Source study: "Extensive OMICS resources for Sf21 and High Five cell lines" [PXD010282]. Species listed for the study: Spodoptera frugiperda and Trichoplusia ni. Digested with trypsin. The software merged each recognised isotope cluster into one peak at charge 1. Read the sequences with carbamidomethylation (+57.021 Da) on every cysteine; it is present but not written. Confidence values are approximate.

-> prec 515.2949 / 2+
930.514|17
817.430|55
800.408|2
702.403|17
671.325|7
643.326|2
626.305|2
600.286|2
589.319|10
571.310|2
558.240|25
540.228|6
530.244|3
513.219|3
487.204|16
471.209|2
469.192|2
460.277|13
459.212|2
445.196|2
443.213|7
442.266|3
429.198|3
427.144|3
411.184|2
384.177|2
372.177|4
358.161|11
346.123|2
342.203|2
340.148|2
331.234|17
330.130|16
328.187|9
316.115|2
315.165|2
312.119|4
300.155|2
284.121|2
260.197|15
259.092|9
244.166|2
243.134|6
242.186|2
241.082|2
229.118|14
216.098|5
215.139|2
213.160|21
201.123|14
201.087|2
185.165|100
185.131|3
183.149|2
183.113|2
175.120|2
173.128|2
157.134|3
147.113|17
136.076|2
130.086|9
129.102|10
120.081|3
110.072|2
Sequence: VLDLEEAIK [50%]; else VLDLEEALK [50%]
Precursor neutral mass: 1028.575 Da
Assigned peaks for the first candidate: y1 at 147.113 | y2 at 260.197 | y3 at 331.234 | y4 at 460.277 | y5 at 589.319 | y6 at 702.403 | y7 at 817.430 | y8 at 930.514 | b2 at 213.160 | b3 at 328.187 | y1-H2O at 129.102 | y1-NH3 at 130.086 | y2-H2O at 242.186 | y4-H2O at 442.266 | y5-H2O at 571.310 | y7-NH3 at 800.408 | a2 at 185.165 | internal EA at 201.087 | internal LD-CO at 201.123 | internal LE-CO at 215.139 | internal LD at 229.118 | internal EE-H2O at 241.082 | internal LE at 243.134 | internal EE at 259.092 | internal EEA-H2O at 312.119 | internal EEA at 330.130 | internal DLE-H2O at 340.148 | internal LDL at 342.203 | internal DLE at 358.161 | internal LEE at 372.177 | internal LEEA at 443.213 | internal DLEE at 487.204